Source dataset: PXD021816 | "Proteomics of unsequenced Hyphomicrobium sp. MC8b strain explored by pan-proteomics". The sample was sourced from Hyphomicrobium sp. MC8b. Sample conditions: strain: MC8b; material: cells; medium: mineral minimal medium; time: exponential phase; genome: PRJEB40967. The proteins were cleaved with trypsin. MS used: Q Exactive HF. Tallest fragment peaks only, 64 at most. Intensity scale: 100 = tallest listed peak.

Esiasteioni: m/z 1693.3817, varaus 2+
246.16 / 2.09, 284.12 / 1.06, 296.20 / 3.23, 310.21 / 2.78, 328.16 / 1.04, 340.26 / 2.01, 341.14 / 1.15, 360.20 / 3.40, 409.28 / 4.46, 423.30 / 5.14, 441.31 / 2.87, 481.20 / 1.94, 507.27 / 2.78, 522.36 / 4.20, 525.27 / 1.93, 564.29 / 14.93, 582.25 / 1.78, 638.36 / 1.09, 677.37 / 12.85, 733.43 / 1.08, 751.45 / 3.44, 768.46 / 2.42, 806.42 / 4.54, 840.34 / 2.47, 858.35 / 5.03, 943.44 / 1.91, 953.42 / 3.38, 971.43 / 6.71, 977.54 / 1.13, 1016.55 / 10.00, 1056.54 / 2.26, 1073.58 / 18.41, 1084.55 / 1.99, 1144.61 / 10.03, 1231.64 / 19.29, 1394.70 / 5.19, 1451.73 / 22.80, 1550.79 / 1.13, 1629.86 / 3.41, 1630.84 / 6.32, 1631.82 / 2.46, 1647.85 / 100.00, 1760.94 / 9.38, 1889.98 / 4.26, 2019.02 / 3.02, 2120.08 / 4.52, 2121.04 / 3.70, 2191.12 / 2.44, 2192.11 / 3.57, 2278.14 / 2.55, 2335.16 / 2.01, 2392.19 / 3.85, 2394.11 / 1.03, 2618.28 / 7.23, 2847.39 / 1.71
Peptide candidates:
  LILTVNNPEGGSATEEIPVGYSAGPLEIGFNAR 0.90
Modifications: none; Molecular formula: C150H237N39O50; Intensity explained: 86%; Backbone bonds with an ion: 25 of 32; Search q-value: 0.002; Observed mass: 3384.749 Da
Interpreted peaks:
ion	m/z
y16	1647.85
y14	1451.73
y12	1231.64
y10	1073.58
y5	564.29
y6	677.37
y11	1144.61
y9	1016.55
y17	1760.94
y26	2618.28
y16-NH3	1630.84
y13	1394.70
b4-H2O	423.30
y7	806.42
y20	2120.08
y18	1889.98
b5-H2O	522.36
y24	2392.19
y21 isotope	2192.11
y16-H2O	1629.86
y3	360.20
y19	2019.02
b4	441.31
y4	507.27
int. IPV	310.21
y22	2278.14
y21	2191.12
b7	768.46
y10-NH3	1056.54
y2	246.16
y23	2335.16
b3	340.26
int. NPE	341.14
y15	1550.79
b9-NH3	977.54
int. PEG	284.12
int. VNN	328.16